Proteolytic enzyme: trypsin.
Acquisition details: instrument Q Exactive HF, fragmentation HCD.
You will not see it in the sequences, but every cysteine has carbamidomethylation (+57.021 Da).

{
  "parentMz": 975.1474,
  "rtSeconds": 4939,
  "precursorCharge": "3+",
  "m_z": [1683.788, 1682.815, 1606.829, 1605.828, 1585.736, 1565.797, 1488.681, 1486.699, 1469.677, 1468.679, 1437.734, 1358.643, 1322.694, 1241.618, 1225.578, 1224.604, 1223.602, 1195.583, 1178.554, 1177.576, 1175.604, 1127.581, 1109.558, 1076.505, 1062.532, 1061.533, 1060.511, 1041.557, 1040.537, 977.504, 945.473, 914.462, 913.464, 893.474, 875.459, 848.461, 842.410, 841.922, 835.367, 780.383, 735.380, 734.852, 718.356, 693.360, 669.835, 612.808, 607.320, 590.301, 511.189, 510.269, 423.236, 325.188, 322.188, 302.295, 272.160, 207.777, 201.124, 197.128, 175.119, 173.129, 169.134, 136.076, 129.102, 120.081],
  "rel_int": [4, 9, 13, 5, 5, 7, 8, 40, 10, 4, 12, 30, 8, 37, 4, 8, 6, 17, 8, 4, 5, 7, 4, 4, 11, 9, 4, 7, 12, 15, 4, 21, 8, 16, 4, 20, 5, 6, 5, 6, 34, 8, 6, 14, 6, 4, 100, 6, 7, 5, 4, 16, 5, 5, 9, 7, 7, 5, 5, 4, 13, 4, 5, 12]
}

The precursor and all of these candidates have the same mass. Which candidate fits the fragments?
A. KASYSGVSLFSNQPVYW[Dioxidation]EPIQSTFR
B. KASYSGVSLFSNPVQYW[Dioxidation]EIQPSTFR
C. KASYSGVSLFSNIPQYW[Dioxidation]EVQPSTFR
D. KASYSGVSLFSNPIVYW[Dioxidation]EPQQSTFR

Selected: B, KASYSGVSLFSNPVQYW[Dioxidation]EIQPSTFR. Looking at matched b and y ions, we get 17 for A, 22 for B, 14 for C and 14 for D.

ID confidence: high
Annotated peaks: 120.08 [imm F], 136.08 [imm Y], 169.13 [int(PV-CO)], 173.13 [int(SL-CO)], 175.12 [y1], 197.13 [int(PV)], 201.12 [int(SL)], 322.19 [y2], 325.19 [int(PVQ)], 423.24 [y3], 510.27 [y4], 590.30 [y5-NH3], 607.32 [y5], 612.81 [b12-NH3++], 669.84 [b13++], 693.36 [b7], 718.36 [y6-NH3], 734.85 [y11-H2O++], 735.38 [y6], 780.38 [b8], 835.37 [int(PVQYW[Dioxidation]E)], 841.92 [y13++], 848.46 [y7], 875.46 [b9-H2O], 893.47 [b9], 977.50 [y8], 1040.54 [b10], 1109.56 [b11-H2O], 1127.58 [b11], 1177.58 [y9-H2O], 1178.55 [y9-NH3], 1195.58 [y9], 1223.60 [b12-H2O], 1224.60 [b12-NH3], 1241.62 [b12], 1358.64 [y10], 1437.73 [b14], 1468.68 [y11-H2O], 1469.68 [y11-NH3], 1486.70 [y11], 1565.80 [b15], 1682.82 [y13]